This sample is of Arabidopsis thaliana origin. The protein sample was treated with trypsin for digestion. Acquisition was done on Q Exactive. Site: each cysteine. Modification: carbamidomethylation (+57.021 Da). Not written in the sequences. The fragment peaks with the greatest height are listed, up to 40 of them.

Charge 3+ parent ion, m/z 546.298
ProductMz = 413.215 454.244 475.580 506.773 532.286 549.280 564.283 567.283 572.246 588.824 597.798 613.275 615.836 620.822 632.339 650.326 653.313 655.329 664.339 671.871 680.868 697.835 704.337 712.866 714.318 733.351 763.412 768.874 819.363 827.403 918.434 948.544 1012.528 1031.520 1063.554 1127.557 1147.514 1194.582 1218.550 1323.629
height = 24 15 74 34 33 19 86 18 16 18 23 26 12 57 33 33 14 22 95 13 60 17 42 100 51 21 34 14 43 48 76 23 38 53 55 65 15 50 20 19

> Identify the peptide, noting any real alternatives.
VLPSLN(deam)GKLTGM(ox)SFR, 0.99

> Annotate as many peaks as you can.
712.866  y(13)++
664.339  y(12)++
564.283  y(10)++
475.580  y(13)+++
1127.557  y(10)+
680.868  y(13)-CH4SO++
620.822  y(11)++
1063.554  y(10)-CH4SO+
714.318  y(6)+
827.403  y(7)+
1012.528  y(9)+
763.412  y(7)-CH4SO+
506.773  y(9)++
632.339  y(12)-CH4SO++
532.286  y(10)-CH4SO++
650.326  y(6)-CH4SO+
613.275  y(5)+
655.329  y(12)-H2O++
549.280  y(5)-CH4SO+
588.824  y(11)-CH4SO++